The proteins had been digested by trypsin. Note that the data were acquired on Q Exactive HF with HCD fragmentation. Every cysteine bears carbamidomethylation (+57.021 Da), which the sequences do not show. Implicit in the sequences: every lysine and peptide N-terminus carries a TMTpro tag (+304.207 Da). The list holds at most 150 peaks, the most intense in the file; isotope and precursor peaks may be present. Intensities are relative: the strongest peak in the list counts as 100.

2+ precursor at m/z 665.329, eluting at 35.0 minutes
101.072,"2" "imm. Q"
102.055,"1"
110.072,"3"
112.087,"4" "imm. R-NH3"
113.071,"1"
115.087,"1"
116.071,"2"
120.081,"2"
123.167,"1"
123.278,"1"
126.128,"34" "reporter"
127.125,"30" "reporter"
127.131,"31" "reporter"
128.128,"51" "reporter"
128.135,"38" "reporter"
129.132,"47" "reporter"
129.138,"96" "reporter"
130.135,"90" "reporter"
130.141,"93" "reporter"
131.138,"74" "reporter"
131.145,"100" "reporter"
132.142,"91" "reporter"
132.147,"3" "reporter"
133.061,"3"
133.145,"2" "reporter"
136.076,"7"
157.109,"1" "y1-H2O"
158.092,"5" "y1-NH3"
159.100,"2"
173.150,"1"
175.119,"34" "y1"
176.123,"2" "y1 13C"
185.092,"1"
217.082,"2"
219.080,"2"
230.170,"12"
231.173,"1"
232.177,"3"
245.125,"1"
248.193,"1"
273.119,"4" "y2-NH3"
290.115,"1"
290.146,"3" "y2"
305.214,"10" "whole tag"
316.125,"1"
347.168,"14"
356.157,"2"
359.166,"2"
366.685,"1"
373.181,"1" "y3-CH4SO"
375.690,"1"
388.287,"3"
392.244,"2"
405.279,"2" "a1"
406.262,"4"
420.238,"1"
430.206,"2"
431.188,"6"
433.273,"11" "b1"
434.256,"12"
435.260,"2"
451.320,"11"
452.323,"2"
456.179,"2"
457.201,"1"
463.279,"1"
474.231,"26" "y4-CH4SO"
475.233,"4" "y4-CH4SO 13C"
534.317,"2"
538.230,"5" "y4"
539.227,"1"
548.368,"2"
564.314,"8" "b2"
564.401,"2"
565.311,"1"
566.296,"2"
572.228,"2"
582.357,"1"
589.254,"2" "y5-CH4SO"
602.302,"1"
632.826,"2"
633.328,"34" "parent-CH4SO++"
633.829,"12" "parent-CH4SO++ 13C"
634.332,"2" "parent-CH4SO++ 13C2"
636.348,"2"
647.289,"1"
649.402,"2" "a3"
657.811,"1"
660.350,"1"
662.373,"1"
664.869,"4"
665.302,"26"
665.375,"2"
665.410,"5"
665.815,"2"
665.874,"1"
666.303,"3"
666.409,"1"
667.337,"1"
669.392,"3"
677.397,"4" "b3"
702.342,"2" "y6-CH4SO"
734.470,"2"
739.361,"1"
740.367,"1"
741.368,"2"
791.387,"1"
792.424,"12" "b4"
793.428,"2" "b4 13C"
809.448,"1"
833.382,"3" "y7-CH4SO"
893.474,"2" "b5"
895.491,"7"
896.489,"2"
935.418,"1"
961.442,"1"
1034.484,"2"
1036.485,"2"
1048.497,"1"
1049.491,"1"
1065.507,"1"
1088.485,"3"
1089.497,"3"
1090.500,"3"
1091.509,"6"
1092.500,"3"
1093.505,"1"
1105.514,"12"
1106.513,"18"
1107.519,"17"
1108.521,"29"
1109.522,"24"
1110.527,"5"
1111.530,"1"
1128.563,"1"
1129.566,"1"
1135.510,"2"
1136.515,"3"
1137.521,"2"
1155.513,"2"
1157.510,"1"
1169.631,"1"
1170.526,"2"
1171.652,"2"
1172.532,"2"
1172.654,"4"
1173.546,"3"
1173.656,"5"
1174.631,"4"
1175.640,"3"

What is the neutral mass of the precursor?
It comes to 1328.643 Da, via (m/z − 1.00728) × 2.

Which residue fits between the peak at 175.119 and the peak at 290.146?
Observed difference: 115.027. Matching residue: aspartate (D). Residue mass: 115.027.

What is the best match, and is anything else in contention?
QMLDTM[Oxidation]DR
Confidence in the match: 99%

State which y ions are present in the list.
y1, y2 and y4.

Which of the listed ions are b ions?
b1, b2, b3, b4 and b5.

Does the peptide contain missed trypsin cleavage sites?
The peptide contains none.